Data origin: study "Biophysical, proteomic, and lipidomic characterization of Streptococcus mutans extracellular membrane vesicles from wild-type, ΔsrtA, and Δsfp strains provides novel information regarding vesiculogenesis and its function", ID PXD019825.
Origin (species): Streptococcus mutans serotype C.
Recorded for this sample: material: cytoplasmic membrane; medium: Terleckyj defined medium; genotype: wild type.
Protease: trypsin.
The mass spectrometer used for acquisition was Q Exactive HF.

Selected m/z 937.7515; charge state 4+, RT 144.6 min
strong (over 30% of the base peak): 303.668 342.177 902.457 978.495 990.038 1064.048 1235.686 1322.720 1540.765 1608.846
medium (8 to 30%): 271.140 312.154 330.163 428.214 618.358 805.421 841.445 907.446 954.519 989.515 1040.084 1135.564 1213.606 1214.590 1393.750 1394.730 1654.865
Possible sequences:
- LAENLDFVVETVVNQVGVNVNTASPALLSHVSGLNK, probability 60%
Measured neutral mass: 3746.977 Da
Peak identities: 312.154 [internal VET-H2O]; 330.163 [internal VET]; 428.214 [b4]; 618.358 [y12++]; 841.445 [y8]; 902.457 [b8]; 954.519 [y9]; 989.515 [y20++]; 1213.606 [b11-H2O]; 1214.590 [b11-NH3]; 1235.686 [y12]; 1322.720 [y13]; 1393.750 [y14]; 1608.846 [y16]; 1654.865 [b15-NH3]